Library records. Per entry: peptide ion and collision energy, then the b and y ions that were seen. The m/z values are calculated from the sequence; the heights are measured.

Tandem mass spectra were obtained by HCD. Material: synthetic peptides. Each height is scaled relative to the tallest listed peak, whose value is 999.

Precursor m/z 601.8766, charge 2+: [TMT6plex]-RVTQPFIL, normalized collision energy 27
132.102/10 "y1",245.186/70 "y2",357.727/40 "b4²⁺",386.271/10 "b1",
392.254/10 "y3",406.253/60 "b5²⁺",479.787/529 "b6²⁺",489.307/60 "y4",
536.329/999 "b7²⁺",586.387/10 "b3",714.446/100 "b4",958.567/100 "b6",
1071.651/10 "b7"

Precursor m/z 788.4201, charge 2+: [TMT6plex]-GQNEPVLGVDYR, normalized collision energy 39
175.119/150 "y1",287.192/60 "b1",338.182/999 "y2",415.250/70 "b2",
453.209/20 "y3",529.293/100 "b3",609.299/20 "y5",658.336/170 "b4",
722.383/20 "y6",755.389/40 "b5",854.457/70 "b6",918.504/80 "y8",
967.541/30 "b7",1024.562/30 "b8",1161.590/10 "y10",1238.658/50 "b10"

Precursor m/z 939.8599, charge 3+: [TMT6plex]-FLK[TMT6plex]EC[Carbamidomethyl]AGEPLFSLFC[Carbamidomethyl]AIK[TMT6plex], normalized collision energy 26
376.276/500 "y1",434.252/40 "y5²⁺",488.815/60 "b4²⁺",489.360/230 "y2",
560.397/280 "y3",568.831/40 "b5²⁺",604.349/80 "b6²⁺",607.844/40 "y8²⁺",
632.860/80 "b7²⁺",697.381/999 "b8²⁺",712.912/190 "y10²⁺",720.428/400 "y4",
745.908/100 "b9²⁺",777.434/40 "y11²⁺",802.450/440 "b10²⁺",805.944/40 "y12²⁺",
867.496/480 "y5",875.984/400 "b11²⁺",919.500/330 "b12²⁺",976.042/210 "b13²⁺",
980.580/130 "y6",1049.576/140 "b14²⁺",1067.612/190 "y7",1129.591/50 "b15²⁺",
1165.110/50 "b16²⁺",1214.681/90 "y8",1221.652/30 "b17²⁺",1393.755/90 "b8",
1424.817/110 "y10"

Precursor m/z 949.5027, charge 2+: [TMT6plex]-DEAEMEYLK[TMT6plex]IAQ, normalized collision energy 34
147.076/70 "y1",218.114/30 "y2",345.197/559 "b1",474.240/490 "b2",
545.277/260 "b3",674.319/470 "b4",688.456/250 "y4",784.408/999 "b9²⁺",
801.540/130 "y5",805.360/230 "b5",840.950/410 "b10²⁺",876.468/270 "b11²⁺",
934.403/470 "b6",964.603/110 "y6",1093.646/70 "y7",1097.466/270 "b7",
1210.550/180 "b8",1224.686/70 "y8",1353.729/30 "y9",1424.766/40 "y10",
1553.808/20 "y11"

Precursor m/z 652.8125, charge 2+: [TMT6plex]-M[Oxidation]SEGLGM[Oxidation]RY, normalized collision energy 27
182.081/110 "y1",338.182/110 "y2",377.206/490 "b1",464.238/80 "b2",
542.239/150 "y4",562.276/939 "b8²⁺",593.280/999 "b3",650.302/210 "b4",
712.345/689 "y6",763.386/480 "b5",820.407/270 "b6",841.387/270 "y7",
928.419/420 "y8",967.443/170 "b7"

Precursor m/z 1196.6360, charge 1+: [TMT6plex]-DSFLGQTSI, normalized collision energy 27
345.197/290 "b1",432.229/200 "b2",448.240/20 "y4",579.298/529 "b3",
618.346/20 "y6",692.382/939 "b4",749.403/430 "b5",765.414/20 "y7",
852.446/50 "y8",877.462/999 "b6",978.509/679 "b7",1065.541/370 "b8"

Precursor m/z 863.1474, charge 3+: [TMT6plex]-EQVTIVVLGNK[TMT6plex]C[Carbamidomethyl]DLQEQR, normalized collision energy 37
175.119/549 "y1",303.178/799 "y2",359.213/649 "b1",432.220/100 "y3",
487.271/799 "b2",560.279/150 "y4",586.340/500 "b3",653.343/150 "y8²⁺",
673.363/999 "y5",687.387/699 "b4",710.364/50 "y9²⁺",738.875/200 "y10²⁺",
788.390/100 "y6",795.417/150 "y11²⁺",800.472/699 "b5",820.511/150 "b11²⁺",
844.951/100 "y12²⁺",894.485/150 "y13²⁺",899.540/599 "b6",948.420/100 "y7",
951.027/50 "y14²⁺",958.040/450 "b13²⁺",998.608/300 "b7",1001.551/200 "y15²⁺",
1014.582/50 "b14²⁺",1051.085/50 "y16²⁺",1078.611/50 "b15²⁺",1111.692/100 "b8",
1115.115/50 "y17²⁺",1143.132/100 "b16²⁺",1207.162/150 "b17²⁺",1476.743/100 "y10",
1589.827/100 "y11"

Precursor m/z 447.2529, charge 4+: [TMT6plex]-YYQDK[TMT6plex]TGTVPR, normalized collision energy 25
175.119/40 "y1",265.158/160 "y5²⁺",272.172/110 "y2",315.682/20 "y6²⁺",
371.240/70 "y3",410.905/110 "y9³⁺",472.288/160 "y4",494.311/539 "y7²⁺",
529.309/420 "y5",551.825/929 "y8²⁺",556.297/919 "b2",578.824/90 "b5²⁺",
615.854/999 "y9²⁺",629.348/20 "b6²⁺",630.357/370 "y6",708.382/10 "b8²⁺",
799.382/10 "b4"

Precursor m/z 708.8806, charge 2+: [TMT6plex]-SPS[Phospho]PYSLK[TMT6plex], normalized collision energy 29
317.202/999 "b1",376.276/290 "y1",414.255/50 "b2",418.758/20 "y5²⁺",
489.360/130 "y2",550.783/70 "y7²⁺",576.392/180 "y3",581.253/140 "b3",
739.455/30 "y4",836.508/819 "y5",841.369/30 "b5",1100.559/100 "y7"

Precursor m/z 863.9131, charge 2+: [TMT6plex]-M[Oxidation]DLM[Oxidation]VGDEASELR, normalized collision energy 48
175.119/999 "y1",288.203/939 "y2",377.206/20 "b1",417.246/160 "y3",
492.233/100 "b2",504.278/80 "y4",575.315/330 "y5",605.317/70 "b3",
704.357/589 "y6",752.352/30 "b4",819.384/30 "y7",876.406/100 "y8",
975.474/100 "y9"

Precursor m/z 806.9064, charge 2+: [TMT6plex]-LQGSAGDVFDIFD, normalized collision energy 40
281.113/150 "y2",343.254/120 "b1",471.313/170 "b2",528.334/90 "b3",
615.366/210 "b4",686.403/110 "b5",743.425/70 "b6",858.452/999 "b7",
957.520/190 "b8",1104.589/30 "b9",1219.616/240 "b10"

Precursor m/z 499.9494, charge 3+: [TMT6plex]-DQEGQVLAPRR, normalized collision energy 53
175.119/999 "y1",214.640/40 "y3²⁺",250.159/40 "y4²⁺",306.701/20 "y5²⁺",
345.197/809 "b1",428.273/70 "y3",448.775/10 "y8²⁺",473.256/809 "b2",
499.310/50 "y4",602.298/440 "b3",612.394/50 "y5",659.320/380 "b4",
711.462/10 "y6",787.378/200 "b5",886.447/10 "b6"

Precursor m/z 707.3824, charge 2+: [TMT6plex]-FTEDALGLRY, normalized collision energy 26
338.182/30 "y2",377.239/110 "b1",478.286/50 "b2",508.288/40 "y4",
607.329/90 "b3",616.845/330 "b9²⁺",621.372/30 "y5",692.409/929 "y6",
722.356/999 "b4",793.393/120 "b5",807.436/90 "y7",906.477/150 "b6",
936.479/40 "y8",963.498/140 "b7",1037.526/130 "y9",1076.583/70 "b8"

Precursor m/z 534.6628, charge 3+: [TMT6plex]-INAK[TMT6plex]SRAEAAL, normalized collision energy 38
132.102/888 "y1",203.139/444 "y2",343.254/333 "b1",443.300/555 "b4²⁺",
457.297/222 "b2",486.816/333 "b5²⁺",528.334/111 "b3",573.346/333 "y9²⁺",
630.357/999 "y6",664.906/333 "b8²⁺",700.425/444 "b9²⁺",735.943/444 "b10²⁺"